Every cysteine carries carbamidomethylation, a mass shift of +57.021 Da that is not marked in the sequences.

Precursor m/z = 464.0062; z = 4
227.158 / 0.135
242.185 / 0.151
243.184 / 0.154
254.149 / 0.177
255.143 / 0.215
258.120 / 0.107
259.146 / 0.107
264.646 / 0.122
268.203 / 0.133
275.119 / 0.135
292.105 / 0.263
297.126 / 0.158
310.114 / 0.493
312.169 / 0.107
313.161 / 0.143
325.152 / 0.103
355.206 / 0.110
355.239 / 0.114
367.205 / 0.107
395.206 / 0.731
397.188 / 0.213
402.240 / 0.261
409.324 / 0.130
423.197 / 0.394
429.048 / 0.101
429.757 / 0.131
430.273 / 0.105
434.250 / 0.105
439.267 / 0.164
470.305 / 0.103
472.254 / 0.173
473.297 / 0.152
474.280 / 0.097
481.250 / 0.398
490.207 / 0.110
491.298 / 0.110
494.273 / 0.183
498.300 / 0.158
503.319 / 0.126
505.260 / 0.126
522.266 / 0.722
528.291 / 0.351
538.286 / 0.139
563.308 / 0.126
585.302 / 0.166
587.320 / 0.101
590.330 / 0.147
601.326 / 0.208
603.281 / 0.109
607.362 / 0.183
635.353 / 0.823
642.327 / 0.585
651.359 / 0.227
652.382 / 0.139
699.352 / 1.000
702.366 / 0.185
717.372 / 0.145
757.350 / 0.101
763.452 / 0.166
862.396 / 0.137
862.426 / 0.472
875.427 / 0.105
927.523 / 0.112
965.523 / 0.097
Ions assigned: 402.24 y4; 717.37 y9; 310.11 b3 +HGD; 423.20 b4 +I; 522.27 b5 +V; 635.35 b6 +L; 763.45 b7 +K; 472.25 y5-NH3; 528.29 y6-H2O; 264.65 y6-H2O++; 585.30 y7-H2O; 642.33 y8-H2O; 699.35 y9-H2O; 862.43 y10-H2O; 601.33 y13-NH3++; 292.11 b3-H2O; 395.21 a4; 494.27 a5; 242.19 int(LK)
Possible sequences: {"HGDIVLKPLYGGGGSGVAR": "high, 90%"}
Formula: C82H133N25O24
Monoisotopic mass: 1851.9955 Da
Intensity explained: 54%
Protein match: Glutathione synthetase (gshB, Q9ABS9)
Location: 155-173
Residues the ladder does not order: H1-D3, P8-Y10, G11-S15, G16-R19

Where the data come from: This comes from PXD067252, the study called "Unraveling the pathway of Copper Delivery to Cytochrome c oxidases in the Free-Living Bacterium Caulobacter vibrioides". organism=Caulobacter vibrioides NA1000. Sample details: strain: NA1000; material: whole cells. Enzyme: trypsin. For these measurements the instrument was timsTOF Pro.